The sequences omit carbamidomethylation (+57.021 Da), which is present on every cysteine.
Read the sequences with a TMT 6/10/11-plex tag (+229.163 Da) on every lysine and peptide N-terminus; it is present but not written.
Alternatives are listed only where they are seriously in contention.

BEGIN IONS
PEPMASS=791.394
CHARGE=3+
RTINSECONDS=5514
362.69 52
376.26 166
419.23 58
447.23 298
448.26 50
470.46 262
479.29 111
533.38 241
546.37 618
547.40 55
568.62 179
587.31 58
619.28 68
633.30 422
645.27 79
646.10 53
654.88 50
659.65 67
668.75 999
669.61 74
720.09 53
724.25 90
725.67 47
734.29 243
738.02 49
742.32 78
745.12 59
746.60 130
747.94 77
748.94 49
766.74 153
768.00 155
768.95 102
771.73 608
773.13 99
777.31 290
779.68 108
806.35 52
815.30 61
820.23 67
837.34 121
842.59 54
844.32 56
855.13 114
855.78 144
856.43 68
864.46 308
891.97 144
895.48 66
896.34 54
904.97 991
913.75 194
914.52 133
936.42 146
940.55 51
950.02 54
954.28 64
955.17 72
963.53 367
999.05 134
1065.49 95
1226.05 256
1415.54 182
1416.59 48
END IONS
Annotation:
- 376.26: y1+
- 447.23: y2+
- 546.37: y3+
- 746.60: y5+
- 479.29: y7++
- 779.68: y12++
- 837.34: y13++
- 1415.54: b10+
- 864.46: b13++
- 913.75: b14++
- 963.53: b15++
- 999.05: b16++
- 842.59: y6-H2O+
- 742.32: y11-H2O++
- 747.94: b11-H2O++
- 815.30: b13-H3PO4++
- 904.97: b14-H2O++
- 950.02: b16-H3PO4++
- 448.26: y2+ 13C
- 547.40: y3+ 13C
- 1416.59: b10+ 13C
Peptide call: LDQLDGS(ph)FDDPNTVVAK
Certainty: 0.99
Next best: none close
Mods: phosphorylation on S7 | Elemental formula: C95[13C]8H165N22[15N]2O37P | Share of listed intensity explained: 40% | Bonds covered: 8 of 16 | Protein match: Protein Hook homolog 1 (HOOK1, Q9UJC3) | Position in protein: 229-245 | Taxon: Homo sapiens | Observed mass: 2371.160 Da | Order not fixed by the main ion series: L1-L4, G6-D10, P11-N12

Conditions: Taxon: Homo sapiens. Conditions of this sample: strain: HEK293T; material: cells; extract: phosphopeptide enrichment (Fe-NTA); fraction: 5. Digest: trypsin. Fragmentation: CID; instrument: Orbitrap Fusion Lumos. Expect fragment mass errors of up to 0.5 m/z.